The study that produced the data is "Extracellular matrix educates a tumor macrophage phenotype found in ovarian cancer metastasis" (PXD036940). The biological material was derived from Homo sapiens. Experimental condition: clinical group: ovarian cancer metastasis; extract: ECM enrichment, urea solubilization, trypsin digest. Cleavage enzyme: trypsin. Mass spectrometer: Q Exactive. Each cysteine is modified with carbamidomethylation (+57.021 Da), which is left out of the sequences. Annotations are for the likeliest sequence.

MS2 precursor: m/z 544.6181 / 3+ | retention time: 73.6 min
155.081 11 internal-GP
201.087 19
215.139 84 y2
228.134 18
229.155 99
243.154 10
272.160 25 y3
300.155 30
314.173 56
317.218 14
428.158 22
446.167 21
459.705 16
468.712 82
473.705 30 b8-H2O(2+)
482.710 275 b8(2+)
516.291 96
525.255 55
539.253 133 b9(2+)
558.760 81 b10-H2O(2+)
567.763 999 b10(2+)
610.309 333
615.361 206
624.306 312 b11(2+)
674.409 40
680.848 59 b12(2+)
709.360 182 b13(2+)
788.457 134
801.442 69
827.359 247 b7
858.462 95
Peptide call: ERGPEEEHLGILGPV - very strong
PTMs: none; Calculated mass: 1630.8315 Da; Precursor error: +0.6 ppm; Matched intensity: 63%; Protein: Ceruloplasmin (CP, P00450); Organism: Homo sapiens